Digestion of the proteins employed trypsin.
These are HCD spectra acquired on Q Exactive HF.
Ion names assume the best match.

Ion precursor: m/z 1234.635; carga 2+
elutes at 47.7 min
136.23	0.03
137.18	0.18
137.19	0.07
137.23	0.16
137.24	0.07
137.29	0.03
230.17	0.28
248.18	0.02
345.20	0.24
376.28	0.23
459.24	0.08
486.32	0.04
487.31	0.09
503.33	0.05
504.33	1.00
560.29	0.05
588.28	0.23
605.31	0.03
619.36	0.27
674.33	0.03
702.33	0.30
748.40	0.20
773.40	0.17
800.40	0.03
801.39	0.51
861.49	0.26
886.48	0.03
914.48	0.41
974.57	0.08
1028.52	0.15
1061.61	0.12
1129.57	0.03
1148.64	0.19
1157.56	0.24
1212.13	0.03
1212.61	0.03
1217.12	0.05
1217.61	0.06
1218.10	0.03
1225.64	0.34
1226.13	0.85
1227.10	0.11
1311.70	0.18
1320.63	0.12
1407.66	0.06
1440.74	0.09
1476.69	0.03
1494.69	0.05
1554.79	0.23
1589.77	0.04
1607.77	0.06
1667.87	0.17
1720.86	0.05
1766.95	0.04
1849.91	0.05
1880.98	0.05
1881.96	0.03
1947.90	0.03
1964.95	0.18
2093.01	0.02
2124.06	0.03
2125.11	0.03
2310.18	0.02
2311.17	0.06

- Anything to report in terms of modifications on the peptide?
  Yes. On the peptide: a TMT 6/10/11-plex tag on the N-terminus and a TMT 6/10/11-plex tag on K17.

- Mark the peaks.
  y1 +K[+229.1629] = 376.28; y2 +Q = 504.33; y3 +D = 619.36; y4 +E = 748.40; y5 +L = 861.49; y6 +I = 974.57; y7 +S = 1061.61; y8 +S = 1148.64; y9 +Y = 1311.70; y10 +E = 1440.74; y11 +N = 1554.79; y12 +I = 1667.87; y13 +V = 1766.95; y14 +N = 1880.98; y16 +NE = 2124.06; b1 +[+229.1629]-D = 345.20; b2 +N = 459.24; b3 +E = 588.28; b4 +N = 702.33; b5 +V = 801.39; b6 +I = 914.48; b7 +N = 1028.52; b8 +E = 1157.56; b9 +Y = 1320.63; b10 +S = 1407.66; b11 +S = 1494.69; b12 +I = 1607.77; b13 +L = 1720.86; b14 +E = 1849.91; y2-H2O = 486.32; y2-NH3 = 487.31; b11-H2O = 1476.69; b12-H2O = 1589.77; b15-NH3 = 1947.90; a3 = 560.29; a4 = 674.33; a5 = 773.40; a6 = 886.48; a8 = 1129.57; prec-H2O^2+ = 1225.64; intact tag = 230.17; prec-H2O^2+ M+1 = 1226.13

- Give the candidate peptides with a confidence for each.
  * [+229.1629]-DNENVINEYSSILEDQK[+229.1629] | 99%

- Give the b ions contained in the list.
  b1, b2, b3, b4, b5, b6, b7, b8, b9, b10, b11, b12, b13 and b14.

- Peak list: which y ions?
  y1, y2, y3, y4, y5, y6, y7, y8, y9, y10, y11, y12, y13, y14 and y16.